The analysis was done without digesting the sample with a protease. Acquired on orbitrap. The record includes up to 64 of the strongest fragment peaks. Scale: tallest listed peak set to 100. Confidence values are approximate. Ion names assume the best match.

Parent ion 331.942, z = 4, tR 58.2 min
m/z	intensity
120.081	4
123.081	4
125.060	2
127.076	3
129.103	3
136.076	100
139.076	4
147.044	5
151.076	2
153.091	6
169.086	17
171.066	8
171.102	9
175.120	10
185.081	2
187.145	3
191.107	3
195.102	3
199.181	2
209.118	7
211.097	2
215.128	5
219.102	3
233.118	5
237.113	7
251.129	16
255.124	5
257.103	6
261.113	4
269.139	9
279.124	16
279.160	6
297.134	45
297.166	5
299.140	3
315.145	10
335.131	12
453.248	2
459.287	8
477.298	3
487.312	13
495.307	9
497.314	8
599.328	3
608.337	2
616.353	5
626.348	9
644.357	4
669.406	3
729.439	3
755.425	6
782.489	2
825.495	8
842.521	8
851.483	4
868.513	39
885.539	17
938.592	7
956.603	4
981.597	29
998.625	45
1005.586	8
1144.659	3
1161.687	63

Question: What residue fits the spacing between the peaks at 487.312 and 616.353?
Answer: Peak-to-peak difference 129.041; matches glutamate (E), residue mass 129.043.

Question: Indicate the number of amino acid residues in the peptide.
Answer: The peptide is 10 residues long.

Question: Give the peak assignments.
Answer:
imm. Y	136.076
y(9)	1161.687
y(8)	998.625
y(7)-17	868.513
y(8)-17	981.597
y(7)	885.539
y(4)	487.312
y(1)	175.120
y(6)-17	755.425
y(5)	616.353
y(5)-17	599.328
y(9)-17	1144.659
a(2)	299.140

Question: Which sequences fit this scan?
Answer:
1. YYLLREGVRR (confidence 99%)